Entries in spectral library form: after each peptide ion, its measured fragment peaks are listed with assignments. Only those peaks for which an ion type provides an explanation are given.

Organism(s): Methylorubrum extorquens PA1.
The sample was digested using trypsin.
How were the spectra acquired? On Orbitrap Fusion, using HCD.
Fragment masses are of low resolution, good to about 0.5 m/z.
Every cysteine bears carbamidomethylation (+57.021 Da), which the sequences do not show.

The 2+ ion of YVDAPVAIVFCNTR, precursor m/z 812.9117
Mz 235.07 Int 100.0 [a2]
Mz 263.12 Int 31.3 [b2]
Mz 378.11 Int 79.1 [b3]
Mz 379.17 Int 14.1 [b3 isotope]
Mz 421.33 Int 11.9 [a4]
Mz 449.12 Int 17.5 [b4]
Mz 550.25 Int 17.3 [y4]
Mz 551.33 Int 7.2 [y4 isotope]
Mz 588.95 Int 18.5 [y10++]
Mz 688.40 Int 6.6 [a7]
Mz 697.38 Int 49.3 [y5]
Mz 796.47 Int 48.5 [y6]
Mz 797.55 Int 12.9 [y6 isotope]
Mz 909.48 Int 36.6 [y7]
Mz 910.66 Int 8.9 [y7 isotope]
Mz 980.57 Int 46.5 [y8]
Mz 981.45 Int 8.1 [y8 isotope]
Mz 1176.66 Int 84.6 [y10]
Mz 1177.73 Int 30.4 [y10 isotope]
Mz 1247.83 Int 10.8 [y11]
Mz 1362.82 Int 7.1 [y12]
Confidence: 0.99

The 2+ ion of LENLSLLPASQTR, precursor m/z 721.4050
Mz 215.18 Int 11.7 [a2]
Mz 243.06 Int 8.9 [b2]
Mz 340.17 Int 2.9 [b3-NH3]
Mz 357.18 Int 19.1 [b3]
Mz 442.28 Int 6.4 [a4]
Mz 470.31 Int 8.0 [b4]
Mz 471.33 Int 3.1 [b4 isotope]
Mz 562.43 Int 2.7 [y5]
Mz 652.41 Int 7.4 [b6-H2O]
Mz 659.40 Int 100.0 [y6]
Mz 660.45 Int 15.6 [y6 isotope]
Mz 670.46 Int 2.4 [b6]
Mz 772.47 Int 35.9 [y7]
Mz 773.47 Int 8.2 [y7 isotope]
Mz 783.57 Int 4.3 [b7]
Mz 885.53 Int 20.8 [y8]
Mz 886.65 Int 4.3 [y8 isotope]
Mz 972.61 Int 27.1 [y9]
Mz 973.50 Int 5.7 [y9 isotope]
Mz 1085.81 Int 3.5 [y10]
Mz 1199.71 Int 3.2 [y11]
Confidence: 0.99

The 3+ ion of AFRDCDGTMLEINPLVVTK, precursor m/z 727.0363
Mz 120.15 Int 24.1 [F immonium]
Mz 147.07 Int 22.3 [y1]
Mz 248.08 Int 41.5 [y2]
Mz 328.87 Int 48.6 [y6++]
Mz 347.09 Int 32.0 [y3 or a3]
Mz 462.09 Int 21.9 [b8++ or a4]
Mz 559.34 Int 16.3 [y5]
Mz 649.13 Int 42.1 [b11++]
Mz 656.55 Int 71.2 [y6]
Mz 657.41 Int 38.9 [y6 isotope]
Mz 770.55 Int 80.4 [y7]
Mz 771.41 Int 38.7 [y7 isotope]
Mz 883.43 Int 100.0 [y8]
Mz 923.58 Int 43.0 [b8]
Mz 924.68 Int 28.0 [b8 isotope]
Mz 1054.37 Int 48.7 [b9 or y18++]
Confidence: 0.99

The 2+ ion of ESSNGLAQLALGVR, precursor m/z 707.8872
Mz 175.18 Int 19.1 [y1]
Mz 217.09 Int 6.9 [b2]
Mz 331.15 Int 26.9 [y3]
Mz 444.22 Int 20.3 [y4]
Mz 457.12 Int 26.7 [b5-H2O]
Mz 515.26 Int 37.4 [y5]
Mz 516.23 Int 13.2 [y5 isotope]
Mz 570.17 Int 12.7 [b6-H2O]
Mz 588.41 Int 6.5 [b6]
Mz 628.51 Int 41.9 [y6]
Mz 629.47 Int 9.4 [y6 isotope]
Mz 641.29 Int 7.4 [b7-H2O]
Mz 756.56 Int 44.8 [y7]
Mz 757.51 Int 12.4 [y7 isotope]
Mz 827.53 Int 100.0 [y8]
Mz 828.54 Int 24.6 [y8 isotope]
Mz 882.40 Int 7.5 [b9-H2O]
Mz 940.71 Int 17.3 [y9]
Mz 997.72 Int 14.7 [y10]
Confidence: 0.99